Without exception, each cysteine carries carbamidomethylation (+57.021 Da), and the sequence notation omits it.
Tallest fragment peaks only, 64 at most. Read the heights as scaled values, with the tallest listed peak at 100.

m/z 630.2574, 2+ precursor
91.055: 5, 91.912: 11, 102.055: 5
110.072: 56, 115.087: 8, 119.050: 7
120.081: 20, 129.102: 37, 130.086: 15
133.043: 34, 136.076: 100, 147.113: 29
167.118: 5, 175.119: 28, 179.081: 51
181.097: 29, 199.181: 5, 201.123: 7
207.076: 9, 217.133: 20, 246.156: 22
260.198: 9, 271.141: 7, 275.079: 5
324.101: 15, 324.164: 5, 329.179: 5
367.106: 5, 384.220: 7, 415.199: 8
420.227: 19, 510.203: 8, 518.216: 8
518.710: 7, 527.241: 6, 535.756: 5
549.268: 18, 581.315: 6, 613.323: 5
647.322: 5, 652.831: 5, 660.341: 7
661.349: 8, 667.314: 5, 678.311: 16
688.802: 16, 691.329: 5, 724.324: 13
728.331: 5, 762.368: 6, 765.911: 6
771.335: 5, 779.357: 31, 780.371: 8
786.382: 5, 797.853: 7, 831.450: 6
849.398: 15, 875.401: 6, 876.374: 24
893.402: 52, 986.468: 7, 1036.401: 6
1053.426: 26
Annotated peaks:
y(1): 147.113
y(2): 260.198
y(3): 420.227
y(4): 549.268
y(5): 678.311
y(6): 779.357
y(7): 893.402
y(8): 1053.426
b(1): 207.076
b(2): 367.106
y(1)-H2O: 129.102
y(1)-NH3: 130.086
y(7)-H2O: 875.401
y(7)-NH3: 876.374
y(8)-NH3: 1036.401
y(8)-H2O²⁺: 518.216
y(8)-NH3²⁺: 518.710
a(1): 179.081
internal-CN: 275.079
Imm-E: 102.055
Imm-C(cam): 133.043
Imm-Y: 136.076
Best hit: [Carbamyl]-YCNTEECLK
Confidence: 0.99
Modified residues: carbamylation on the N-terminus | Monoisotopic mass: 1258.4958 Da | Share of listed intensity explained: 54% | Backbone bonds with an ion: 8 of 8 | Species: Homo sapiens | Neutral mass: 1258.500 Da | Order not fixed by the main ion series: none

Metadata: The sample material stems from Homo sapiens. Sample conditions: strain: U2OS; treatment: hydroxyurea; time: 24 h; extract: His10-SUMO-2 conjugate purification (denaturing). Enzymatic digestion was performed using trypsin. Fragmented by HCD.